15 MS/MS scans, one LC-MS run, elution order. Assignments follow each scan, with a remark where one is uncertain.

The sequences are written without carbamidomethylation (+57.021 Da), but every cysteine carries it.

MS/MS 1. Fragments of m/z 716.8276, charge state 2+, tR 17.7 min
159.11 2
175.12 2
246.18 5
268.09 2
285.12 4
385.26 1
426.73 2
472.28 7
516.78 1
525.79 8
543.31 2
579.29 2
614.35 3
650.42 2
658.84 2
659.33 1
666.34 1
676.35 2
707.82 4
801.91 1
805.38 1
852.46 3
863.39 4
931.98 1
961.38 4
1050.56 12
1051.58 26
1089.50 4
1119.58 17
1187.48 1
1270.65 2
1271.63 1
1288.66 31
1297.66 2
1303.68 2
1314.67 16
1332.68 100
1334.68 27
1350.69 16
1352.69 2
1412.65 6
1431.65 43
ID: SQS[+79.9663]PTHTAAPEVK
Posterior probability: 0.50
Also possible: S[+79.9663]QSPTHTAAPEVK [0.45]
Identified fragments (best match):
159.11 2 ?
175.12 2 ?
246.18 5 y2
268.09 2 ?
285.12 4 b3-H3PO4
385.26 1 ?
426.73 2 y8(2+)
472.28 7 y4
516.78 1 y10-H2O(2+)
525.79 8 y10(2+)
543.31 2 y5
579.29 2 internal PTHTAA
614.35 3 y6
650.42 2 ?
658.84 2 ?
659.33 1 ?
666.34 1 ?
676.35 2 ?
707.82 4 precursor-H2O(2+)
801.91 1 ?
805.38 1 ?
852.46 3 y8
863.39 4 b9-H3PO4
931.98 1 ?
961.38 4 b9
1050.56 12 y10
1051.58 26 ?
1089.50 4 b11-H3PO4
1119.58 17 y11-H3PO4
1187.48 1 b11
1270.65 2 ?
1271.63 1 ?
1288.66 31 ?
1297.66 2 ?
1303.68 2 ?
1314.67 16 ?
1332.68 100 ?
1334.68 27 ?
1350.69 16 ?
1352.69 2 ?
1412.65 6 ?
1431.65 43 ?

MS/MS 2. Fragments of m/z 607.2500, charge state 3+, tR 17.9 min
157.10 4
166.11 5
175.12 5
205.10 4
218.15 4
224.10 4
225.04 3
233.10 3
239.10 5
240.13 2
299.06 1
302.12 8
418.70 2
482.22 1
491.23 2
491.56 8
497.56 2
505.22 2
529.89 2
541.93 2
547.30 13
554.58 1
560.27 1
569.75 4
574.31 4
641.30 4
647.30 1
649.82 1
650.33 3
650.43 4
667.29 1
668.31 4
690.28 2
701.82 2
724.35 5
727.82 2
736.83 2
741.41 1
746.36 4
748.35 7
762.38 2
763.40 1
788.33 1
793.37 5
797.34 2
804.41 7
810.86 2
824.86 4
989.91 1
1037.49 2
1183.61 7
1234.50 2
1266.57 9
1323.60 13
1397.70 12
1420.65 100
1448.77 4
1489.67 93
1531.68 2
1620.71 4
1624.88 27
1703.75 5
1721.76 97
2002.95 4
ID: TMS[+79.9663]PGKESEMDSERR
Posterior probability: 0.99
Mods: phosphorylation on S3
Protein: Spectrin beta chain (LOC113076851, A0A6P6N883)
Location: 1553-1567
Identified fragments:
157.10 4 ?
166.11 5 y2(2+)
175.12 5 y1
205.10 4 a2
218.15 4 ?
224.10 4 ?
225.04 3 ?
233.10 3 b2
239.10 5 ?
240.13 2 ?
299.06 1 ?
302.12 8 b3-H3PO4
418.70 2 ?
482.22 1 ?
491.23 2 ?
491.56 8 ?
497.56 2 ?
505.22 2 y8(2+)
529.89 2 y13(3+)
541.93 2 ?
547.30 13 y4
554.58 1 ?
560.27 1 ?
569.75 4 y9(2+)
574.31 4 ?
641.30 4 ?
647.30 1 ?
649.82 1 ?
650.33 3 ?
650.43 4 ?
667.29 1 ?
668.31 4 ?
690.28 2 ?
701.82 2 y12-H2O(2+)
724.35 5 ?
727.82 2 ?
736.83 2 ?
741.41 1 ?
746.36 4 ?
748.35 7 ?
762.38 2 ?
763.40 1 ?
788.33 1 ?
793.37 5 y6
797.34 2 ?
804.41 7 ?
810.86 2 y14-H3PO4(2+)
824.86 4 ?
989.91 1 ?
1037.49 2 ?
1183.61 7 ?
1234.50 2 ?
1266.57 9 y10
1323.60 13 y11
1397.70 12 ?
1420.65 100 y12
1448.77 4 ?
1489.67 93 y13-H3PO4
1531.68 2 ?
1620.71 4 y14-H3PO4
1624.88 27 ?
1703.75 5 ?
1721.76 97 ?
2002.95 4 ?

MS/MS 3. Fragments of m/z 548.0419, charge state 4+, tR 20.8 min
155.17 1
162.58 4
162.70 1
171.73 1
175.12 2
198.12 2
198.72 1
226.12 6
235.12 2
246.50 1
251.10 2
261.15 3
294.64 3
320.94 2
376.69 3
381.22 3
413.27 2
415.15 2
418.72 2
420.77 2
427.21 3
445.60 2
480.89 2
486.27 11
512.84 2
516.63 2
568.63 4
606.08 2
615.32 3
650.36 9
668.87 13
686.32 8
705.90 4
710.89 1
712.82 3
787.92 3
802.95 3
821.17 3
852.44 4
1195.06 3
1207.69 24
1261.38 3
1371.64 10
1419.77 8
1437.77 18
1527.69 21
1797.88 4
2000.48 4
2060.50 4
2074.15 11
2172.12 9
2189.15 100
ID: RLNRPQIITDETHEPQNK
Posterior probability: 0.90
Mods: none
Protein: Adipocyte plasma membrane-associated protein (apmap, A0A6P6L703)
Location: 11-28
Identified fragments:
155.17 1 ?
162.58 4 ?
162.70 1 ?
171.73 1 ?
175.12 2 ?
198.12 2 ?
198.72 1 ?
226.12 6 ?
235.12 2 ?
246.50 1 ?
251.10 2 ?
261.15 3 y2
294.64 3 ?
320.94 2 ?
376.69 3 y6(2+)
381.22 3 ?
413.27 2 ?
415.15 2 ?
418.72 2 ?
420.77 2 ?
427.21 3 y7(2+)
445.60 2 ?
480.89 2 ?
486.27 11 y4
512.84 2 ?
516.63 2 ?
568.63 4 b14(3+)
606.08 2 ?
615.32 3 ?
650.36 9 ?
668.87 13 b11(2+)
686.32 8 ?
705.90 4 ?
710.89 1 b12-NH3(2+)
712.82 3 ?
787.92 3 b13(2+)
802.95 3 ?
821.17 3 ?
852.44 4 b14(2+)
1195.06 3 ?
1207.69 24 b10
1261.38 3 ?
1371.64 10 ?
1419.77 8 b12-H2O
1437.77 18 b12
1527.69 21 ?
1797.88 4 ?
2000.48 4 ?
2060.50 4 ?
2074.15 11 ?
2172.12 9 ?
2189.15 100 ?

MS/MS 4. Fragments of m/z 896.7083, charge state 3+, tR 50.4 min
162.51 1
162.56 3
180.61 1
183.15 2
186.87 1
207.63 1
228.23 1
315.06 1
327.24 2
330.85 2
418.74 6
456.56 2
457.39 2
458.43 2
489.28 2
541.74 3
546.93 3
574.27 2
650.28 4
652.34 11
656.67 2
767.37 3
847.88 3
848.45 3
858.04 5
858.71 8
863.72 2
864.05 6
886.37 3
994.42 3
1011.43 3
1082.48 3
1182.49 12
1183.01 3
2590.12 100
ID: KVVNYSQFNES[+79.9663]DDADEDYGREK
Posterior probability: 0.70
Also possible: KVVNYS[+79.9663]QFNESDDADEDYGREK [0.15]; KVVNY[+79.9663]SQFNESDDADEDYGREK [0.05]
Identified fragments (best match):
162.51 1 ?
162.56 3 ?
180.61 1 ?
183.15 2 ?
186.87 1 ?
207.63 1 ?
228.23 1 ?
315.06 1 ?
327.24 2 b3
330.85 2 ?
418.74 6 ?
456.56 2 ?
457.39 2 ?
458.43 2 ?
489.28 2 y4
541.74 3 y9(2+)
546.93 3 ?
574.27 2 ?
650.28 4 ?
652.34 11 y5
656.67 2 ?
767.37 3 y6
847.88 3 b15-H3PO4(2+)
848.45 3 ?
858.04 5 ?
858.71 8 ?
863.72 2 ?
864.05 6 precursor-H3PO4(3+)
886.37 3 y15-H3PO4(2+)
994.42 3 y8-NH3
1011.43 3 y8
1082.48 3 y9
1182.49 12 ?
1183.01 3 ?
2590.12 100 ?

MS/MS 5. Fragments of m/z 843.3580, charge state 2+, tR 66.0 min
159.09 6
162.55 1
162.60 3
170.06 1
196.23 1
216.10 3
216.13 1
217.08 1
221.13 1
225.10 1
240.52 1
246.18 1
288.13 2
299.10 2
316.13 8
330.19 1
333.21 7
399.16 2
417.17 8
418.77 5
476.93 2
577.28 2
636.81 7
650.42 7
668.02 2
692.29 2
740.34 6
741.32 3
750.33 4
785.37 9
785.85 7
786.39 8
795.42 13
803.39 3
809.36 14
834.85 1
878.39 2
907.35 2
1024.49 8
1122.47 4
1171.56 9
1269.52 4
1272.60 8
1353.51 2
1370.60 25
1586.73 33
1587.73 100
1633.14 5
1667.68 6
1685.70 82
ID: WETFSKS[+79.9663]YEDSVK
Posterior probability: 0.98
Mods: phosphorylation on S7
Identified fragments:
159.09 6 immonium W
162.55 1 ?
162.60 3 ?
170.06 1 ?
196.23 1 ?
216.10 3 ?
216.13 1 ?
217.08 1 ?
221.13 1 ?
225.10 1 ?
240.52 1 ?
246.18 1 y2
288.13 2 a2
299.10 2 ?
316.13 8 b2
330.19 1 ?
333.21 7 y3
399.16 2 b3-H2O
417.17 8 b3
418.77 5 ?
476.93 2 ?
577.28 2 y5
636.81 7 y11-H3PO4(2+)
650.42 7 ?
668.02 2 ?
692.29 2 ?
740.34 6 y6
741.32 3 y12-H2O(2+)
750.33 4 y12(2+)
785.37 9 ?
785.85 7 ?
786.39 8 ?
795.42 13 ?
803.39 3 ?
809.36 14 y7-H3PO4
834.85 1 precursor-NH3(2+)
878.39 2 ?
907.35 2 y7
1024.49 8 y9-H3PO4
1122.47 4 y9
1171.56 9 y10-H3PO4
1269.52 4 y10
1272.60 8 y11-H3PO4
1353.51 2 b10
1370.60 25 y11
1586.73 33 ?
1587.73 100 ?
1633.14 5 ?
1667.68 6 ?
1685.70 82 precursor

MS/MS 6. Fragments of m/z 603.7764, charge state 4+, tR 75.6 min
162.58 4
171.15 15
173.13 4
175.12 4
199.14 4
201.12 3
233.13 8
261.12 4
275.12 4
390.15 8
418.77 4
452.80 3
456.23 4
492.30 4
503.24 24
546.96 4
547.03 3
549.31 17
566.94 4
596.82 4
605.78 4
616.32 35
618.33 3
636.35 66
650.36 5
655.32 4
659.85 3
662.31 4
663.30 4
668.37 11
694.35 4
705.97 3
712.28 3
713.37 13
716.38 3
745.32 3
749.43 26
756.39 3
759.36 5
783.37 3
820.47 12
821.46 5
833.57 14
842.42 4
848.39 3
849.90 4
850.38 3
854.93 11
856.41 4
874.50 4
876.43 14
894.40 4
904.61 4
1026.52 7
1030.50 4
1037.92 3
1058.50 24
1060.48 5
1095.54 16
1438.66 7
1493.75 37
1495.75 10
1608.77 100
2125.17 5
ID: HHDILPYIDDS[+79.9663]PSSSPHLSSK
Posterior probability: 0.85
Also possible: HHDILPYIDDSPS[+79.9663]SSPHLSSK [0.05]; HHDILPYIDDSPSSS[+79.9663]PHLSSK [0.05]
Mods: phosphorylation on S11
Identified fragments (best match):
162.58 4 ?
171.15 15 ?
173.13 4 ?
175.12 4 ?
199.14 4 ?
201.12 3 ?
233.13 8 ?
261.12 4 ?
275.12 4 b2
390.15 8 b3
418.77 4 ?
452.80 3 ?
456.23 4 y9-H2O(2+)
492.30 4 ?
503.24 24 b4
546.96 4 ?
547.03 3 ?
549.31 17 ?
566.94 4 ?
596.82 4 ?
605.78 4 y12-H3PO4(2+)
616.32 35 b5
618.33 3 ?
636.35 66 ?
650.36 5 y6-H2O
655.32 4 ?
659.85 3 ?
662.31 4 ?
663.30 4 y13-H3PO4(2+)
668.37 11 y6
694.35 4 ?
705.97 3 ?
712.28 3 y13(2+)
713.37 13 b6
716.38 3 ?
745.32 3 ?
749.43 26 ?
756.39 3 ?
759.36 5 ?
783.37 3 ?
820.47 12 ?
821.46 5 ?
833.57 14 ?
842.42 4 ?
848.39 3 ?
849.90 4 y16-H3PO4(2+)
850.38 3 ?
854.93 11 ?
856.41 4 ?
874.50 4 ?
876.43 14 b7
894.40 4 ?
904.61 4 ?
1026.52 7 y10
1030.50 4 ?
1037.92 3 ?
1058.50 24 ?
1060.48 5 y19-H2O(2+)
1095.54 16 y11-H3PO4
1438.66 7 y14-H3PO4
1493.75 37 ?
1495.75 10 ?
1608.77 100 ?
2125.17 5 ?

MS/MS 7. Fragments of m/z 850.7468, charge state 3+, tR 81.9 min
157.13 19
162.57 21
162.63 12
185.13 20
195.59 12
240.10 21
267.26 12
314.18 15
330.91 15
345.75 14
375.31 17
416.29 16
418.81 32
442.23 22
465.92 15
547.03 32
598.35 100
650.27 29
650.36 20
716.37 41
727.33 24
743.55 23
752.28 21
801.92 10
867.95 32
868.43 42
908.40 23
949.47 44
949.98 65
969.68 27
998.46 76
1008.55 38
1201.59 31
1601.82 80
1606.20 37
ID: ALEQLYGSEDRLS[+79.9663]PGQQPPSAVK
Posterior probability: 0.75
Also possible: ALEQLYGS[+79.9663]EDRLSPGQQPPSAVK [0.10]
Protein: Nuclear receptor corepressor 2 (LOC113107453, A0A6P6PXF9)
Location: 1988-2010
Identified fragments (best match):
157.13 19 a2
162.57 21 ?
162.63 12 ?
185.13 20 b2
195.59 12 ?
240.10 21 ?
267.26 12 ?
314.18 15 ?
330.91 15 ?
345.75 14 ?
375.31 17 ?
416.29 16 ?
418.81 32 ?
442.23 22 b4
465.92 15 ?
547.03 32 ?
598.35 100 y6
650.27 29 ?
650.36 20 ?
716.37 41 ?
727.33 24 ?
743.55 23 ?
752.28 21 ?
801.92 10 ?
867.95 32 y17-H3PO4(2+)
868.43 42 ?
908.40 23 ?
949.47 44 y18-H3PO4(2+)
949.98 65 ?
969.68 27 ?
998.46 76 y18(2+)
1008.55 38 y10
1201.59 31 ?
1601.82 80 ?
1606.20 37 ?

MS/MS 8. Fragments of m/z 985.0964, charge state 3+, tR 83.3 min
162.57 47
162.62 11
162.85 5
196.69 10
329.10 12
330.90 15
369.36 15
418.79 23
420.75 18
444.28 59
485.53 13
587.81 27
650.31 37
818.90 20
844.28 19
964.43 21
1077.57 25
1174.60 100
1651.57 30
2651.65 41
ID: KKQGSIDSDMEDS[+79.9663]DYPYNENIPSIK
Posterior probability: 0.20
Also possible: KKQGS[+79.9663]IDSDMEDSDYPYNENIPSIK [0.20]; KKQGSIDS[+79.9663]DMEDSDYPYNENIPSIK [0.20]
Identified fragments (best match):
162.57 47 ?
162.62 11 ?
162.85 5 ?
196.69 10 ?
329.10 12 ?
330.90 15 ?
369.36 15 ?
418.79 23 ?
420.75 18 ?
444.28 59 y4
485.53 13 ?
587.81 27 y10(2+)
650.31 37 ?
818.90 20 ?
844.28 19 ?
964.43 21 ?
1077.57 25 y9
1174.60 100 y10
1651.57 30 ?
2651.65 41 ?

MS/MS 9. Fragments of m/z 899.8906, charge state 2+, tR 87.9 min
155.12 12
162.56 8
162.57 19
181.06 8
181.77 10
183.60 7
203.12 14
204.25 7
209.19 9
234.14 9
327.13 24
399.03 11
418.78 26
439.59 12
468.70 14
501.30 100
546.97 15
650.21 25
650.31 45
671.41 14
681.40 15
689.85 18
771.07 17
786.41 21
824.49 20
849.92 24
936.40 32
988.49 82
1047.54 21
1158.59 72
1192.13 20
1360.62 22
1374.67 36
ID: S[+79.9663]QESEGISDDGLPLGSK
Posterior probability: 0.90
Mods: phosphorylation on S1
Protein: FYVE, RhoGEF and PH domain-containing protein 6-like isoform X1 (LOC113061233, A0A6P6LRE5)
Location: 1067-1083
Identified fragments:
155.12 12 ?
162.56 8 ?
162.57 19 ?
181.06 8 ?
181.77 10 ?
183.60 7 ?
203.12 14 ?
204.25 7 ?
209.19 9 ?
234.14 9 y2
327.13 24 b3-H3PO4
399.03 11 ?
418.78 26 ?
439.59 12 ?
468.70 14 ?
501.30 100 y5
546.97 15 ?
650.21 25 ?
650.31 45 ?
671.41 14 y7
681.40 15 ?
689.85 18 ?
771.07 17 ?
786.41 21 ?
824.49 20 ?
849.92 24 ?
936.40 32 ?
988.49 82 y10
1047.54 21 ?
1158.59 72 y12
1192.13 20 ?
1360.62 22 ?
1374.67 36 y14

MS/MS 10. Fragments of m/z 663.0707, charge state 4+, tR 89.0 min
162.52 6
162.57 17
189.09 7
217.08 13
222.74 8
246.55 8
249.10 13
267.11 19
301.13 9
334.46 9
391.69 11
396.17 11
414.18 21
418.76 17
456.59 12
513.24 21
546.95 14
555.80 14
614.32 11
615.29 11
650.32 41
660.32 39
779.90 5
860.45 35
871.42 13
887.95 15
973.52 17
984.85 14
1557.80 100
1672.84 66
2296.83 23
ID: EHFVFTDTDGQVYHITVEGNNVK
Posterior probability: 0.90
Mods: none
Protein: WD repeat-containing protein 11 (wdr11, A0A6P6QMY6)
Location: 685-707
Identified fragments:
162.52 6 ?
162.57 17 ?
189.09 7 internal TD-CO
217.08 13 internal TD
222.74 8 ?
246.55 8 ?
249.10 13 b2-H2O
267.11 19 b2
301.13 9 ?
334.46 9 ?
391.69 11 ?
396.17 11 b3-H2O
414.18 21 b3
418.76 17 ?
456.59 12 ?
513.24 21 b4
546.95 14 ?
555.80 14 y10(2+)
614.32 11 ?
615.29 11 ?
650.32 41 ?
660.32 39 b5
779.90 5 ?
860.45 35 y8
871.42 13 ?
887.95 15 ?
973.52 17 y9
984.85 14 ?
1557.80 100 y14
1672.84 66 y15
2296.83 23 ?

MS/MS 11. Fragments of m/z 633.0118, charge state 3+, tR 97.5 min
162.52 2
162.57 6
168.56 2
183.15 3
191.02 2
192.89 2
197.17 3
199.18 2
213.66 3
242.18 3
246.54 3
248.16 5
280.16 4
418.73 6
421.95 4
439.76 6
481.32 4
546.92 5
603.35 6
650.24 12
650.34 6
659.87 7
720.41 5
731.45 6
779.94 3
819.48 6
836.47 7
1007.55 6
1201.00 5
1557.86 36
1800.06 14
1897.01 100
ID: KLGLS[+79.9663]PLTEFKQNITK
Posterior probability: 0.90
Mods: phosphorylation on S5
Protein: Tumor protein D54-like isoform X1 (LOC113041168, A0A6P6J558)
Location: 82-97
Identified fragments:
162.52 2 ?
162.57 6 ?
168.56 2 ?
183.15 3 ?
191.02 2 ?
192.89 2 ?
197.17 3 ?
199.18 2 ?
213.66 3 ?
242.18 3 b2
246.54 3 ?
248.16 5 y2
280.16 4 ?
418.73 6 ?
421.95 4 ?
439.76 6 y7(2+)
481.32 4 b5-H3PO4
546.92 5 ?
603.35 6 y5
650.24 12 ?
650.34 6 ?
659.87 7 y11(2+)
720.41 5 ?
731.45 6 y6
779.94 3 ?
819.48 6 ?
836.47 7 ?
1007.55 6 y8
1201.00 5 ?
1557.86 36 y14-H3PO4
1800.06 14 ?
1897.01 100 precursor

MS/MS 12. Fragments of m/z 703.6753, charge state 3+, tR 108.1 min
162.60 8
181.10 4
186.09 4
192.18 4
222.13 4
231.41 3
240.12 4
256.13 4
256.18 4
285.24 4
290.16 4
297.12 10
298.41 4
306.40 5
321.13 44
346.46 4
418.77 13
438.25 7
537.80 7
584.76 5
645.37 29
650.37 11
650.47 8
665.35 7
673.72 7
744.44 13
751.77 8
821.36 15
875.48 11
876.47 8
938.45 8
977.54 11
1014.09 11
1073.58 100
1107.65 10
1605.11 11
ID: QGQLS[+79.9663]VEDVPTMVLCKPK
Posterior probability: 0.90
Mods: phosphorylation on S5
Protein: BBSome-interacting protein 1 (bbip1, A0A6P6J2L8)
Location: 15-32
Identified fragments:
162.60 8 ?
181.10 4 ?
186.09 4 b2
192.18 4 ?
222.13 4 ?
231.41 3 ?
240.12 4 ?
256.13 4 ?
256.18 4 ?
285.24 4 ?
290.16 4 ?
297.12 10 b3-NH3
298.41 4 ?
306.40 5 ?
321.13 44 ?
346.46 4 ?
418.77 13 ?
438.25 7 y7(2+)
537.80 7 ?
584.76 5 ?
645.37 29 y5
650.37 11 ?
650.47 8 ?
665.35 7 ?
673.72 7 ?
744.44 13 y6
751.77 8 ?
821.36 15 ?
875.48 11 y7
876.47 8 ?
938.45 8 b9-H3PO4
977.54 11 ?
1014.09 11 ?
1073.58 100 y9
1107.65 10 ?
1605.11 11 ?

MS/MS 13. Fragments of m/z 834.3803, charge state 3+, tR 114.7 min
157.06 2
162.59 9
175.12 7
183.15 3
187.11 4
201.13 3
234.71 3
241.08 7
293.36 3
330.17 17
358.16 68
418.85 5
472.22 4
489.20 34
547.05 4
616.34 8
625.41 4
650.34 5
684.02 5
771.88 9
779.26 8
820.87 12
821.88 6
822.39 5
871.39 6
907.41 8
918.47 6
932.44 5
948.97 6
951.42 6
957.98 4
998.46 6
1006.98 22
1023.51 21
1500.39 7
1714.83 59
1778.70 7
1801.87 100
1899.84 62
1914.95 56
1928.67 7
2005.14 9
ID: [+42.0106]-TDVMISATPMDNMRLS[+79.9663]PSKER
Posterior probability: 0.90
Mods: acetylation on the N-terminus and phosphorylation on S16
Protein: Protein LBH (LOC113056603, A0A6P6L3P1)
Location: 2-22
Identified fragments:
157.06 2 ?
162.59 9 ?
175.12 7 y1
183.15 3 ?
187.11 4 ?
201.13 3 internal IS
234.71 3 ?
241.08 7 b2-H2O
293.36 3 ?
330.17 17 a3
358.16 68 b3
418.85 5 ?
472.22 4 ?
489.20 34 b4
547.05 4 ?
616.34 8 y5
625.41 4 ?
650.34 5 ?
684.02 5 ?
771.88 9 y13-H3PO4(2+)
779.26 8 ?
820.87 12 y13(2+)
821.88 6 ?
822.39 5 y14-H3PO4(2+)
871.39 6 y14(2+)
907.41 8 ?
918.47 6 ?
932.44 5 ?
948.97 6 ?
951.42 6 ?
957.98 4 y17-H3PO4(2+)
998.46 6 y17-NH3(2+)
1006.98 22 y17(2+)
1023.51 21 y18-H3PO4(2+)
1500.39 7 ?
1714.83 59 y15-H3PO4
1778.70 7 ?
1801.87 100 y16-H3PO4
1899.84 62 y16
1914.95 56 y17-H3PO4
1928.67 7 ?
2005.14 9 ?

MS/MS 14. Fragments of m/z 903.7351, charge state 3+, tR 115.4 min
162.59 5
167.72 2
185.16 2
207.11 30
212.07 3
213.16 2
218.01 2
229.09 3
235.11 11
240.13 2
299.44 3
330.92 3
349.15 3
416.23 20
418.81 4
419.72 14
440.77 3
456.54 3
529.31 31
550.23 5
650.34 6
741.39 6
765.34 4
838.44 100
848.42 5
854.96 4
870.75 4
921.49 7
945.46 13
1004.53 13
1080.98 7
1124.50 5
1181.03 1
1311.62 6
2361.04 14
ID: SFNNSSSSDLQHWVTT[+79.9663]PPDIPGSR
Posterior probability: 0.75
Also possible: SFNNSSSSDLQHWVT[+79.9663]TPPDIPGSR [0.05]
Identified fragments (best match):
162.59 5 ?
167.72 2 ?
185.16 2 ?
207.11 30 a2
212.07 3 ?
213.16 2 ?
218.01 2 ?
229.09 3 internal NN
235.11 11 b2
240.13 2 ?
299.44 3 ?
330.92 3 ?
349.15 3 b3
416.23 20 y4
418.81 4 ?
419.72 14 y8(2+)
440.77 3 ?
456.54 3 ?
529.31 31 y5
550.23 5 b5
650.34 6 ?
741.39 6 y7
765.34 4 ?
838.44 100 y8
848.42 5 ?
854.96 4 ?
870.75 4 ?
921.49 7 y9-H3PO4
945.46 13 ?
1004.53 13 ?
1080.98 7 ?
1124.50 5 ?
1181.03 1 y21(2+)
1311.62 6 ?
2361.04 14 y21

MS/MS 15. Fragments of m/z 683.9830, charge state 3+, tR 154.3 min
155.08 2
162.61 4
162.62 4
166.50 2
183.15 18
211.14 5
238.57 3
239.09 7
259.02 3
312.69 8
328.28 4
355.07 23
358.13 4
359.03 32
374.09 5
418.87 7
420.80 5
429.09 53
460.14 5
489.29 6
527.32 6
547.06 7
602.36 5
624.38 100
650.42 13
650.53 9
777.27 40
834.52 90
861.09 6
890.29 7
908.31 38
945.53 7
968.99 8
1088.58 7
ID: DGYES[+79.9663]DGAMPLPLPGPVVR
Posterior probability: 0.90
Mods: phosphorylation on S5
Protein: Rho GTPase-activating protein 39 (arhgap39, A0A6P6RKM4)
Location: 457-475
Identified fragments:
155.08 2 internal PG
162.61 4 ?
162.62 4 ?
166.50 2 ?
183.15 18 internal PL-CO
211.14 5 internal PL
238.57 3 ?
239.09 7 ?
259.02 3 ?
312.69 8 y6(2+)
328.28 4 ?
355.07 23 ?
358.13 4 ?
359.03 32 ?
374.09 5 ?
418.87 7 ?
420.80 5 ?
429.09 53 ?
460.14 5 ?
489.29 6 ?
527.32 6 y5
547.06 7 ?
602.36 5 ?
624.38 100 y6
650.42 13 ?
650.53 9 ?
777.27 40 b8-H3PO4
834.52 90 y8
861.09 6 ?
890.29 7 ?
908.31 38 b9-H3PO4
945.53 7 ?
968.99 8 ?
1088.58 7 ?

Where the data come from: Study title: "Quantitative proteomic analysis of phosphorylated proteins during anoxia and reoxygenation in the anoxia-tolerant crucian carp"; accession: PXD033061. The sample was obtained from Carassius carassius. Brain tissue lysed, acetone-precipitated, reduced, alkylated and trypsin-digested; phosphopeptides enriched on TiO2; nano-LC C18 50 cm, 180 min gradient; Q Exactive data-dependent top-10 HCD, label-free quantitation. The sample: material: brain; extract: phosphopeptides (TiO2 enrichment). Proteolytic enzyme: trypsin. Mass spectrometer used: Q Exactive.